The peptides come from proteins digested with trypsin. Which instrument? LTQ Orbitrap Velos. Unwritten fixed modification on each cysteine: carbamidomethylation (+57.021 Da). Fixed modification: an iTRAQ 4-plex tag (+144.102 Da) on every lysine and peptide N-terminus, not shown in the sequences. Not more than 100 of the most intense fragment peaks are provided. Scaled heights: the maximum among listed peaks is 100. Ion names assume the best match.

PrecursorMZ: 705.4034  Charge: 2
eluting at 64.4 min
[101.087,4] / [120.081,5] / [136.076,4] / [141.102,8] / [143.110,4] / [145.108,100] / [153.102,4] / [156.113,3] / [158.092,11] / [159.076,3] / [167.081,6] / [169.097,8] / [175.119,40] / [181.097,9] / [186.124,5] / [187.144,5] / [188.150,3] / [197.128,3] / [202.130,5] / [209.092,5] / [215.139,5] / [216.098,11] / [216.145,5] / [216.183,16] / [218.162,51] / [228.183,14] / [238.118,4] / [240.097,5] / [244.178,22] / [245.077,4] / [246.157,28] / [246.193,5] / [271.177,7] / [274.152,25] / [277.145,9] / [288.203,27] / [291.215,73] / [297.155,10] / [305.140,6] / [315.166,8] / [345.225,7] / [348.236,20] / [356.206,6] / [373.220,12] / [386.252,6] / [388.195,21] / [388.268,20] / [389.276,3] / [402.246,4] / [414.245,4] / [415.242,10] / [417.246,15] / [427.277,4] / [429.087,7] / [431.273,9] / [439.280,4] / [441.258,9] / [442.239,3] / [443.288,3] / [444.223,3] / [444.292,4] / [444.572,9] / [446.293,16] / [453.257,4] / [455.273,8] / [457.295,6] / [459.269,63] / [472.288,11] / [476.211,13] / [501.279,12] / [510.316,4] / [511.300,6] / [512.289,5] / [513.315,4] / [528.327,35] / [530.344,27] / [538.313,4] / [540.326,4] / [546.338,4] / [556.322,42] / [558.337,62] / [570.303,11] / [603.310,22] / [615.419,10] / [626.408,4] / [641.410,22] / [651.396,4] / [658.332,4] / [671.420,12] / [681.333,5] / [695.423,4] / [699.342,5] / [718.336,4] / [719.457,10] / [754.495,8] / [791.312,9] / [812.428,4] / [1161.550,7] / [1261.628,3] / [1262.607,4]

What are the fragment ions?
145.11  intact tag
216.18  a1
244.18  b1
291.22  y1
297.16  int TNV-H2O
315.17  int TNV
345.23  b2
348.24  y2
427.28  y3-H2O
431.27  a3
441.26  b3-H2O
442.24  b3-NH3
459.27  b3
528.33  y4-H3PO4
530.34  a4
540.33  b4-H2O
558.34  b4
641.41  y5-H3PO4
671.42  b5
754.50  y6-H3PO4

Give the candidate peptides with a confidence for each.
VTNVLIT[Phospho]PGK - 98%